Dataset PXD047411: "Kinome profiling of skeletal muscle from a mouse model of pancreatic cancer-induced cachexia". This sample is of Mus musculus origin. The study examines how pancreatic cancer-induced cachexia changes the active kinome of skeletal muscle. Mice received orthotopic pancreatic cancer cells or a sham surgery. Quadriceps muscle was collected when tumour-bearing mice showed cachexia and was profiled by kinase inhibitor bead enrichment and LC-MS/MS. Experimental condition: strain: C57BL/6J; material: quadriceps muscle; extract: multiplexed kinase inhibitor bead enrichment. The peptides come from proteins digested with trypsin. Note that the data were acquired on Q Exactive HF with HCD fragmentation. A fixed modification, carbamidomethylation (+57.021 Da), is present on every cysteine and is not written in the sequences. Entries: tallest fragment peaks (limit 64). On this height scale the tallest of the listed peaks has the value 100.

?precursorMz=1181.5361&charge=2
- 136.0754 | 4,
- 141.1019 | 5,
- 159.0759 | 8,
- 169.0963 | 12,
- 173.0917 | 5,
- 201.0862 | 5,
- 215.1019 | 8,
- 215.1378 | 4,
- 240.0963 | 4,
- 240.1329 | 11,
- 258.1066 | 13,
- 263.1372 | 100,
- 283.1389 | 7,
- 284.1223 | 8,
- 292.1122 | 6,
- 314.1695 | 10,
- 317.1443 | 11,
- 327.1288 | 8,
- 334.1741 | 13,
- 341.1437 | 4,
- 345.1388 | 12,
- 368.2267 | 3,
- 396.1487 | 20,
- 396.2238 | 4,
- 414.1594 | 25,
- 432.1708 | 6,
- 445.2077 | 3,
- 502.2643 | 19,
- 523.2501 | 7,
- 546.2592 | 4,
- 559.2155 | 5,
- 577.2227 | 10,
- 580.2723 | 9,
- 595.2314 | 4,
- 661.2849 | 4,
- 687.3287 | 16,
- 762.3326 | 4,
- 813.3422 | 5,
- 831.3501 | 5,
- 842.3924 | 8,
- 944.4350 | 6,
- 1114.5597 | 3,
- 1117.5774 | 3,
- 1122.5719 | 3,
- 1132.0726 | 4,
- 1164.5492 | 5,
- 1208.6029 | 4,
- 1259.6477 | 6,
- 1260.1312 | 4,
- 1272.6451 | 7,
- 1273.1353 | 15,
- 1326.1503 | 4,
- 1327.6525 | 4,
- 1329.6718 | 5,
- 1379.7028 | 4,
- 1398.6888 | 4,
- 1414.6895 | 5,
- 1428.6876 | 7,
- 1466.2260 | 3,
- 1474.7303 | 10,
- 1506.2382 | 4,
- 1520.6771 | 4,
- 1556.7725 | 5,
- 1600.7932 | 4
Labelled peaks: y2 263.1372 | y3 334.1741 | y5 502.2643 | y9 842.3924 | b2 215.1019 | b3 314.1695 | b4 445.2077 | b5 546.2592 | b6 661.2849 | b7 762.3326 | b14 1520.6771 | b8-H2O 831.3501 | b9-H2O 944.4350 | int PAA 240.1329 | int AGPG 283.1389 | int PGE 284.1223 | int GPGE 341.1437 | int PGEPAA 523.2501
Plausible peptides:
1. DVVMTDTSITEEQAGPGEPAAPF (good, 90%)
Modifications: none; Mass error: -4.5 ppm; Bonds covered: 10 of 22; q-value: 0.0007; From protein: Titin (Ttn, A2ASS6); Location: 1063-1085; Organism: Mus musculus; Precursor neutral mass: 2361.058 Da; Peptide ends: one end was not made by the enzyme; Order not shown by the fragments: D1-V2, S8-A14, G15-E18, P19-A20, P22-F23